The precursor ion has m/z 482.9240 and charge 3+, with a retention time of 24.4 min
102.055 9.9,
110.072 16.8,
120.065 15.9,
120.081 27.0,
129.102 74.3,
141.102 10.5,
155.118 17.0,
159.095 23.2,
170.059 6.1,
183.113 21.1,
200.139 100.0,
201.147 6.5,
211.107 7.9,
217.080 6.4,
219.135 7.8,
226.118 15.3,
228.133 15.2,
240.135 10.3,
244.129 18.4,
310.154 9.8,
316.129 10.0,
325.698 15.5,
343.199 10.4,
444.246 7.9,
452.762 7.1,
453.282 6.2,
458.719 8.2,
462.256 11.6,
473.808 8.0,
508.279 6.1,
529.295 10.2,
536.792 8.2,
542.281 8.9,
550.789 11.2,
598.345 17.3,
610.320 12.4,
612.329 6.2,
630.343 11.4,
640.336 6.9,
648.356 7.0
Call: NLWEKQSVDKVT (confidence 0.99)
Modified residues: none
Error: -0.9 ppm
Backbone bonds with an ion: 6 of 11
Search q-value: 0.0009
Organism: Homo sapiens
Residues whose order the peaks leave open: N1-L2, W3-E4, K5-Q6, S7-V8, D9-K10
Annotation:
102.055  y1-H2O+
120.065  y1+
159.095  W immonium
200.139  a2+
211.107  b2-NH3+
219.135  y2+
228.133  b2+
343.199  int(VDK)
444.246  y4-H2O+
452.762  y8++
462.256  y4+
508.279  y9-H2O++
610.320  y10++
630.343  y6-H2O+
648.356  y6+

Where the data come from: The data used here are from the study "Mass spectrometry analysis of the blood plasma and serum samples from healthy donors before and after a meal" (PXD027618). The sample analysed here came from Homo sapiens. Sample conditions: material: blood serum; clinical group: healthy; extract: endogenous peptides (below 10 kDa ultrafiltrate, C18 desalted). Data were acquired on peptides that had not been treated with a protease. Instrument of acquisition: Q Exactive HF.